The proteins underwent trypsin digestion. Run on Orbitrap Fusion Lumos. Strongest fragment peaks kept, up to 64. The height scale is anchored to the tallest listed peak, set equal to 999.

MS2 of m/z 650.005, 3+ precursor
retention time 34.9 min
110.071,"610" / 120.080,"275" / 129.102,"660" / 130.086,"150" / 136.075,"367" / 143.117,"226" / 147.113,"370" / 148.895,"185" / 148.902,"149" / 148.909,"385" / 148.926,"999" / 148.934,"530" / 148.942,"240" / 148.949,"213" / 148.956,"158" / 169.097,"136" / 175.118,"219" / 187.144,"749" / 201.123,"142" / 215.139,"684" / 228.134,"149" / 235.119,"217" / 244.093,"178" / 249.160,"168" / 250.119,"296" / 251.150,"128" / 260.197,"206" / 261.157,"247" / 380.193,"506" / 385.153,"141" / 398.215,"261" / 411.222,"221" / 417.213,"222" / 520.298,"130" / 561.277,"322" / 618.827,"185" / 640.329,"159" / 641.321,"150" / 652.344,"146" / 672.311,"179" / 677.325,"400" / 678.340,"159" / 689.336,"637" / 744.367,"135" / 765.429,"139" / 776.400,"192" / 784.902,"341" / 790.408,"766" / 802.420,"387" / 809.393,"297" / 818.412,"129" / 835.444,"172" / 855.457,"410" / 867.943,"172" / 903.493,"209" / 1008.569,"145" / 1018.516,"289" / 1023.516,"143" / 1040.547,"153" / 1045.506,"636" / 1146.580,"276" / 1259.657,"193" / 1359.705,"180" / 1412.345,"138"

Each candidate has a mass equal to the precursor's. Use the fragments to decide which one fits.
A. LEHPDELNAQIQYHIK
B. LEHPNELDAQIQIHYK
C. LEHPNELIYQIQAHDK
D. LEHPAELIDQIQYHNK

The peptide is LEHPAELIDQIQYHNK (D). Compare the matched b and y ions: 4 for A, 4 for B, 4 for C and 15 for D.

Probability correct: 0.99
Fragment annotation:
m/z 110.071: H immonium
m/z 129.102: y1-H2O
m/z 130.086: y1-NH3
m/z 136.075: Y immonium
m/z 147.113: y1
m/z 169.097: PA internal
m/z 215.139: a2
m/z 235.119: HP internal
m/z 244.093: DQ internal
m/z 261.157: y2
m/z 380.193: b3
m/z 398.215: y3
m/z 411.222: PAEL internal
m/z 561.277: y4
m/z 672.311: y5-NH3
m/z 677.325: b6
m/z 689.336: y5
m/z 776.400: y13-NH3²⁺
m/z 784.902: y13²⁺
m/z 790.408: b7
m/z 802.420: y6
m/z 903.493: b8
m/z 1018.516: b9
m/z 1045.506: y8
m/z 1146.580: b10
m/z 1259.657: b11